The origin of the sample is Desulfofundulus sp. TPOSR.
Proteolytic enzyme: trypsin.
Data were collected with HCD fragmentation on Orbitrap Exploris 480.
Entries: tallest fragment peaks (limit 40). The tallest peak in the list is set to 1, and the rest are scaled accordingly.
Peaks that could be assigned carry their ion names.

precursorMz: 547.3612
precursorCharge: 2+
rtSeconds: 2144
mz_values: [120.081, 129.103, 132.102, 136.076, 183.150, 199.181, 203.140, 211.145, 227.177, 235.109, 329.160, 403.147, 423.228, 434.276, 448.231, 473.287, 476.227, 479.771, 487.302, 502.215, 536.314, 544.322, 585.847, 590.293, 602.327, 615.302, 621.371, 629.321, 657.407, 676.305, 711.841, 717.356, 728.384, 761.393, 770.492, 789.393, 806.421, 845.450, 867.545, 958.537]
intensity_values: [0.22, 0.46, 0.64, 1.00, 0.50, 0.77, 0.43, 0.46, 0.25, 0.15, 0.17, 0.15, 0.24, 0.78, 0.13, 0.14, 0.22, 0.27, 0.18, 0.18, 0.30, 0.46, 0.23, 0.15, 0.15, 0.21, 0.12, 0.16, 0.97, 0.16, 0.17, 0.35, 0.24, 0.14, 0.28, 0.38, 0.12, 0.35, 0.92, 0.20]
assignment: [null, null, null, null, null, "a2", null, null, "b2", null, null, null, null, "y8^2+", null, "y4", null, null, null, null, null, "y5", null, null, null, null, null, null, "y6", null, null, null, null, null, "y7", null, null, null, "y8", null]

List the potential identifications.
IIPLIANIAR, probability 99%

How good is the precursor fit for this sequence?
A theoretical m/z of 547.3582 puts the error at +5.4 ppm.

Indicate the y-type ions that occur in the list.
y4, y5, y6, y7 and y8.

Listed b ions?
b2.